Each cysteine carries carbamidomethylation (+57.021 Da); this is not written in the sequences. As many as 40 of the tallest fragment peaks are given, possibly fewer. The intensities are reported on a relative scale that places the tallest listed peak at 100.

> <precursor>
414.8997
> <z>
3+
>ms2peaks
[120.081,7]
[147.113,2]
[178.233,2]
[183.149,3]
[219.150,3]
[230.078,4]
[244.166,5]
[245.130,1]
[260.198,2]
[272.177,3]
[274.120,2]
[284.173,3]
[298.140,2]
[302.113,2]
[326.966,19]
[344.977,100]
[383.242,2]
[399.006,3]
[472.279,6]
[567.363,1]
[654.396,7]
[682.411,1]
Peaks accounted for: 147.113 -> y1 +K, 284.173 -> y2 +H, 383.242 -> y3 +V, 567.363 -> y5 +AI, 654.396 -> y6 +S, 230.078 -> b2 +DN, 120.081 -> imm F
Likeliest peptide: DNIFVSAIVHK, high, 90%
Theoretical neutral mass: 1241.6768 Da
Error: +0.4 ppm
Intensity explained: 14%
Backbone bonds with an ion: 6 of 10
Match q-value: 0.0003
Neutral mass: 1241.677 Da
Residues the ladder does not order: D1-N2, I3-V5, A7-I8

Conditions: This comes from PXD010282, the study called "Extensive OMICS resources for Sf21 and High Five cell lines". Species listed for the study: Spodoptera frugiperda and Trichoplusia ni. Experimental condition: strain: High Five; material: cells; extract: tryptic peptides, high pH reversed-phase prefractionated; method: MaxQuant Andromeda peak list, HCD FTMS. For digestion, trypsin was used. Peaks come from MaxQuant's processed lists, in which most multiply charged fragments are given as 1+.